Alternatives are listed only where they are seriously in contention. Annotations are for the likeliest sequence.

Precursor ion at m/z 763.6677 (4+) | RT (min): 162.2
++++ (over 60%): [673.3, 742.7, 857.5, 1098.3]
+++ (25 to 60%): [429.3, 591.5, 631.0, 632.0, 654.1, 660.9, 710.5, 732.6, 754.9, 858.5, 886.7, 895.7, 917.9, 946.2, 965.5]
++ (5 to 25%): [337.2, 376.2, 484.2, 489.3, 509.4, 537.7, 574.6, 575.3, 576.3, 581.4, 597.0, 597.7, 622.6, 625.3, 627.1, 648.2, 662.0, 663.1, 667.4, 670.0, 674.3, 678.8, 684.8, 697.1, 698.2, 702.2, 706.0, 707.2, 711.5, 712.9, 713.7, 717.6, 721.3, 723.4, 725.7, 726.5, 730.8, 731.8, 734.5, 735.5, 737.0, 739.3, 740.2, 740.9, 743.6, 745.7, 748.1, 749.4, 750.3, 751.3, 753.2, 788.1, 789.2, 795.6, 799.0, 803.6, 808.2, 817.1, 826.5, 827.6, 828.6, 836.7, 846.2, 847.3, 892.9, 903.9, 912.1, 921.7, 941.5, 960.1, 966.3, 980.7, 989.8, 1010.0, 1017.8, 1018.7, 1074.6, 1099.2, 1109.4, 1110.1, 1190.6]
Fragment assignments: 376.2 y1 +K(tmt); 489.3 y2 +L; 673.3 y4 +PS; 857.5 y6 +PS; 429.3 y6^2; 1074.6 y8 +GC(cam); 632.0 y10^2 +TS; 817.1 y14^2; 917.9 y25^3; 597.0 b9^2; 660.9 b11^2 +GA; 710.5 b12^2 +V; 795.6 b14^2 +IG; 846.2 b15^2 +T; 895.7 b16^2 +V; 946.2 b17^2 +T; 989.8 b18^2 +S; 1098.3 b20^2 +GC(cam); 886.7 b16-H2O^2; 674.3 y4 isotope; 858.5 y6 isotope
Sequence: (tmt)-AHSPILNTEGAVIGTVTSGC(cam)PSPSLK(tmt)
Reliability: very high
Other contenders: none close
Modified residues: a TMT 6/10/11-plex tag on the N-terminus, carbamidomethylation on C20 and a TMT 6/10/11-plex tag on K26 | Chemical formula: C127[13C]8H225N33[15N]2O42S | Matched intensity: 38% | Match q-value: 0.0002 | Taxon: Rattus norvegicus

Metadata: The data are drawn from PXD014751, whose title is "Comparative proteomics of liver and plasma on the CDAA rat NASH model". The origin of the sample is Rattus norvegicus. Conditions of this sample: strain: Han Wistar (RjHan:WI); time: 12 weeks on diet; diet: CDAA and CSAA animals mixed in one TMT plex. The sample was digested using trypsin. How were the spectra acquired? On Orbitrap Fusion Lumos, using CID. Expect fragment mass errors of up to 0.5 m/z.